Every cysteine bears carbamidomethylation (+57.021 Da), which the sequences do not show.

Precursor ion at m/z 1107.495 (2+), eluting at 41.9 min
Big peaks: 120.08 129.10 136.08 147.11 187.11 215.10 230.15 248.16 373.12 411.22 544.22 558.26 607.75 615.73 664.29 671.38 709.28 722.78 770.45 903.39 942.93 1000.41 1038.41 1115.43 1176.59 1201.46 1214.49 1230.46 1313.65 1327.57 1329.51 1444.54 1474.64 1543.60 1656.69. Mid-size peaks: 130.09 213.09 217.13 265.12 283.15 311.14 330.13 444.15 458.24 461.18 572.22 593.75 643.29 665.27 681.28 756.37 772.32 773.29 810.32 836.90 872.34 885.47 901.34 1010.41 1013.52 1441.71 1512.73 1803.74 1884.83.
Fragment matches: y1 +K (147.11); y2 +T (248.16); y3 +Y (411.22); y5 +LF (671.38); y6 +V (770.45); y7 +D (885.47); y8 +Q (1013.52); y9 +Y (1176.59); y10 +H (1313.65); y11 +Q (1441.71); y12 +A (1512.73); y13 2+ +C (836.90); y15 +PD (1884.83); y15 2+ (942.93); b2 +DV (215.10); b3 +D (330.13); b7 (773.29); b8 +Q (901.34); b9 +H (1038.41); b10 +Y (1201.46); b11 +Q (1329.51); b11 2+ (665.27); b12 +D (1444.54); b12 2+ (722.78); b13 +V (1543.60); b13 2+ (772.32); b14 +L (1656.69); b15 +F (1803.74); y1-H2O (129.10); y1-NH3 (130.09); y2-H2O (230.15); a2 (187.11); internal-DP (213.09); internal-YT (265.12); internal-FY-CO (283.15); internal-FY (311.14); internal-PDC (373.12); internal-PDCA (444.15); internal-HYQD (544.22); internal-PDCAQ (572.22); internal-PDCAQH (709.28); imm. F (120.08); imm. Y (136.08)
Sequence: DVDPDCAQHYQDVLFYTK 99%
Modified residues: only the fixed ones; Chemical formula: C98H140N24O33S; Calculated mass: 2212.9735 Da; Intensity explained: 69%; Bonds covered: 15 of 17; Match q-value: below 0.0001; Source protein: Ras GTPase-activating-like protein IQGAP2 (Iqgap2, Q3UQ44); Taxon: Mus musculus; Order not fixed by the main ion series: D1-V2, P4-D5

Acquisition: The biological material was derived from Mus musculus. The sample: material: liver; extract: carbamyl-lysine peptide immunoenrichment. Digested with trypsin. Note that the data were acquired on Orbitrap Fusion Lumos with HCD fragmentation.